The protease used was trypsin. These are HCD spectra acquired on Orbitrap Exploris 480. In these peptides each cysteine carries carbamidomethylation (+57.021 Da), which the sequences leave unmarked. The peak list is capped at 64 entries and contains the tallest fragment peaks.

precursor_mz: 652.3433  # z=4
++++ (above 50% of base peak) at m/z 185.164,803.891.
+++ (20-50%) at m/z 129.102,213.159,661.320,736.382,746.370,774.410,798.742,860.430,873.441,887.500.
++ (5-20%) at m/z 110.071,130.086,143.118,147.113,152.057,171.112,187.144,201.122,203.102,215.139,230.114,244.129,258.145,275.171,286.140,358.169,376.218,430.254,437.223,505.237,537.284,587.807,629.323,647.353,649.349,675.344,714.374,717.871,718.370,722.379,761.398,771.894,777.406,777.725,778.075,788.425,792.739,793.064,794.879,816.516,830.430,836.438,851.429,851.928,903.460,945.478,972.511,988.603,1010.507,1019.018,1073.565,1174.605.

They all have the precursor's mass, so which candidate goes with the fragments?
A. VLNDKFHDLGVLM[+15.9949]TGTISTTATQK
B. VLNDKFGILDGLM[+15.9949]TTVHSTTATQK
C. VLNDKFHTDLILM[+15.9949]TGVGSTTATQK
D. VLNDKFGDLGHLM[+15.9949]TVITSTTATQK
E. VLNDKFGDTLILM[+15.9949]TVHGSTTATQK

B fits best.

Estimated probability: 99%
Peak labels: {"147.11": "y1 +K", "275.17": "y2 +Q", "376.22": "y3 +T", "649.35": "y6 +TTA", "736.38": "y7 +S", "873.44": "y8 +H", "437.22": "y8++", "972.51": "y9 +V", "1073.57": "y10 +T", "537.28": "y10++", "1174.61": "y11 +T", "587.81": "y11++", "661.32": "y12++ +M[+15.9949]", "717.87": "y13++ +L", "746.37": "y14++ +G", "803.89": "y15++ +D", "860.43": "y16++ +L", "945.48": "y18++ +GI", "1019.02": "y19++ +F", "722.38": "y20+++ +K", "798.74": "y22+++ +ND", "836.44": "y23+++ +L", "213.16": "b2 +VL", "774.41": "b7", "887.50": "b8 +I", "778.08": "b22+++", "129.10": "y1-H2O", "130.09": "y1-NH3", "258.15": "y2-NH3", "718.37": "y7-H2O", "629.32": "y12-CH4SO++", "714.37": "y14-CH4SO++", "771.89": "y15-CH4SO++", "794.88": "y15-H2O++", "851.43": "y16-H2O++", "851.93": "y16-NH3++", "1010.51": "y19-NH3++", "185.16": "a2", "143.12": "int GI-CO", "171.11": "int GI", "201.12": "int TV", "203.10": "int TT", "230.11": "int TQ", "244.13": "int DK", "286.14": "int LDG", "358.17": "int NDK", "505.24": "int NDKF", "110.07": "imm(H)"}